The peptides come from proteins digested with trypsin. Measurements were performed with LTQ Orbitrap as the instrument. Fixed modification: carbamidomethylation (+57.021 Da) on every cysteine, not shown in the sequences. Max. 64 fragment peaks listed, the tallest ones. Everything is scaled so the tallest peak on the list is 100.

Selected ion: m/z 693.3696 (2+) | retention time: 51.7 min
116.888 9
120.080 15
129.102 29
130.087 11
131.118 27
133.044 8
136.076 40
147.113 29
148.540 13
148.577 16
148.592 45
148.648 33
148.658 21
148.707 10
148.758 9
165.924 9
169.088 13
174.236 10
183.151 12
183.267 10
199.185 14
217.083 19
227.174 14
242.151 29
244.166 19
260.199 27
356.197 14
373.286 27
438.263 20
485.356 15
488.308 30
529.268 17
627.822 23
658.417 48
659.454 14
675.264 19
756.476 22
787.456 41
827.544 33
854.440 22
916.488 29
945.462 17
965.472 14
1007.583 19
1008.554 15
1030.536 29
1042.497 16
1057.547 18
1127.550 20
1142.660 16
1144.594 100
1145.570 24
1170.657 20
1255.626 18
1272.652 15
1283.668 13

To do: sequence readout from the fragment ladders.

Taking the precursor at m/z 693.3696 with its charge of 2+, we get a neutral mass of 1384.725 Da.

y ladder, starting at 19.018 for water plus a proton, read from the C-terminus:
y1 147.113: +128.095 = K
y2 260.199: +113.086 = L/I
y3 373.286: +113.087 = L/I
y4 488.308: +115.022 = D
y6 658.417: +170.109 = possibly A + V, or G + L/I (order not shown)
y7 787.456: +129.039 = E
y8 916.488: +129.032 = E
y9 1030.536: +114.048 = N
y10 1144.594: +114.058 = N
y11 1272.652: +128.058 = Q
What remains between the final y ion and the whole peptide (MH+)? 113.08 = L/I

Beginning at a proton (1.007), read the b ions from the N-terminus:
b2 242.151: +241.144 = possibly L/I + Q (order not shown)
b3 356.197: +114.046 = N

Result: LQNNEE<gap 170.109>DLLK, incomplete where a mass is shown. I and L are not distinguished.

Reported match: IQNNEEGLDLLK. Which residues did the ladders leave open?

GL weighs 170.106, for the gap of 170.109.
Peptide mass: 1384.720 Da (calculated).

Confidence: confident
Assigned peaks: 1144.59 -> y10, 658.42 -> y6, 787.46 -> y7, 488.31 -> y4, 129.10 -> y1-H2O, 916.49 -> y8, 147.11 -> y1, 1030.54 -> y9, 242.15 -> b2, 373.29 -> y3, 260.20 -> y2, 627.82 -> y11-H2O++, 1127.55 -> y10-NH3, 1255.63 -> y11-NH3, 1272.65 -> y11, 356.20 -> b3, 130.09 -> y1-NH3